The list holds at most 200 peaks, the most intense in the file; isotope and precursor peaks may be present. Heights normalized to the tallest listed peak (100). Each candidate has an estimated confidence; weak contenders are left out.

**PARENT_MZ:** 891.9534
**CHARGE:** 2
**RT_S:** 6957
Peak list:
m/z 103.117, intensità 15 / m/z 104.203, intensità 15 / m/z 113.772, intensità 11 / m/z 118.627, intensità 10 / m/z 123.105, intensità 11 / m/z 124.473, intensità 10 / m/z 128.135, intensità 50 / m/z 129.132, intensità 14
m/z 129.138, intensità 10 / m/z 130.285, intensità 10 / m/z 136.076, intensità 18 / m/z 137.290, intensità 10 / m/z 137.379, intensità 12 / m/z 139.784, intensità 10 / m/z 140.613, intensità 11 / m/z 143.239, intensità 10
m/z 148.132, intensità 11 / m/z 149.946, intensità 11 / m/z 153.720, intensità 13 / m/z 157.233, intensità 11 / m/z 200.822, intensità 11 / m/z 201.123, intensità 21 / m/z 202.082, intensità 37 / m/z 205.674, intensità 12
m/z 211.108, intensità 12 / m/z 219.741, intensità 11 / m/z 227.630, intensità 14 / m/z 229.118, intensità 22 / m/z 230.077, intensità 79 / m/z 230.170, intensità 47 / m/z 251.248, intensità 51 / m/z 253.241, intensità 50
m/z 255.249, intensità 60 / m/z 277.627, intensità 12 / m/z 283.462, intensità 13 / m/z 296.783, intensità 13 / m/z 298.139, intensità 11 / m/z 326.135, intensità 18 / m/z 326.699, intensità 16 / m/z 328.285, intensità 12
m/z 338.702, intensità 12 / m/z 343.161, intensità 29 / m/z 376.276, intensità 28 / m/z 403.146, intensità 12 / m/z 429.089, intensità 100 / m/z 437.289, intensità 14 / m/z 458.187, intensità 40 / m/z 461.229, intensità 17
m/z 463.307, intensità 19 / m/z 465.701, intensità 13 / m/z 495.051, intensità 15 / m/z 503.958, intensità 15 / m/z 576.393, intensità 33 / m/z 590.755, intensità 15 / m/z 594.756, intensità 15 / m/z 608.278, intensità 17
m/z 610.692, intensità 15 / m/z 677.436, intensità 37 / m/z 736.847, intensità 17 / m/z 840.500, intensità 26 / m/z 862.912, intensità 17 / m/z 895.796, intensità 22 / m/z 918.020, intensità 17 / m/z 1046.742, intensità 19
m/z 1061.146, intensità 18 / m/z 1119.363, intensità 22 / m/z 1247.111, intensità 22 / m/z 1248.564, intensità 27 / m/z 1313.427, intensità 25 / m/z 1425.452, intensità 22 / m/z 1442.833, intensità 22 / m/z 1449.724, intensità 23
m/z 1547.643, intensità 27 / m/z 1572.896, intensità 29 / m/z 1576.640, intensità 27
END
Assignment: NDLDIEGGEYTLSK(+229.16) (confidence 0.99)
Mods: a TMT 6/10/11-plex tag on K14
Chemical formula: C74[13C]4H124N17[15N]O29
Calculated monoisotopic mass: 1781.8886 Da
Precursor mass error: +2.0 ppm
Share of listed intensity explained: 30%
Organism: Cyprinodon variegatus
What each peak is:
y(1)	376.276
y(2)	463.307
y(3)	576.393
y(4)	677.436
y(5)	840.500
b(2)	230.077
b(3)	343.161
b(4)	458.187
b(3)-NH3	326.135
a(2)	202.082
imm. Y	136.076
cleaved tag	230.170
reporter ion	128.135
reporter ion	129.132
reporter ion	129.138

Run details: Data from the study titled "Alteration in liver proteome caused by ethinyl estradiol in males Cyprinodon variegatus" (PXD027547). organism=Cyprinodon variegatus. Proteolytic enzyme: trypsin. Acquisition was done on LTQ Orbitrap Elite.